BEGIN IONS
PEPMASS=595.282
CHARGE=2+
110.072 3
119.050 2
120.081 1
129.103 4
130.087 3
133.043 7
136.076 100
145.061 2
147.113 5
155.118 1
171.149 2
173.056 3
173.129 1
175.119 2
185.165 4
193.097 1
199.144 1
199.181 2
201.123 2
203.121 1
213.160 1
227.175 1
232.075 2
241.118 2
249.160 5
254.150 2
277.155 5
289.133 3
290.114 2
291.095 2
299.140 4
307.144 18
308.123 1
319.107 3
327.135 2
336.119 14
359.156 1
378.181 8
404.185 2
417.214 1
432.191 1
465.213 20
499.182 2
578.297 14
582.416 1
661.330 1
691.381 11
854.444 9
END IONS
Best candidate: DGYYLISAC[+57.0215]K
Confidence: secure, 99%
Lower-ranked matches: -
Modifications: carbamidomethylation on C9
Molecular formula: C53H80N12O17S
Bond coverage: 8 of 9
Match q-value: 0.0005
Assigned peaks:
mz,ion
129.103,y1-18
130.087,y1-17
133.043,immonium C(cam)
136.076,immonium Y
145.061,a2
147.113,y1
173.056,b2
173.129,int. IS-28
199.181,int. LI-28
201.123,int. IS
227.175,int. LI
232.075,int. AC[+57.0215]
249.160,int. YL-28
277.155,int. YL
289.133,y2-18
290.114,y2-17
299.140,int. YY-28
307.144,y2
308.123,a3
319.107,int. SAC[+57.0215]
327.135,int. YY
336.119,b3
378.181,y3
432.191,int. ISAC[+57.0215]
465.213,y4
499.182,b4
578.297,y5
691.381,y6
854.444,y7

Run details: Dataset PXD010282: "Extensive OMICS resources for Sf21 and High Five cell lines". The study's record names Spodoptera frugiperda and Trichoplusia ni. Digested with trypsin. Charge deconvolution was applied to those fragments whose charge was readable.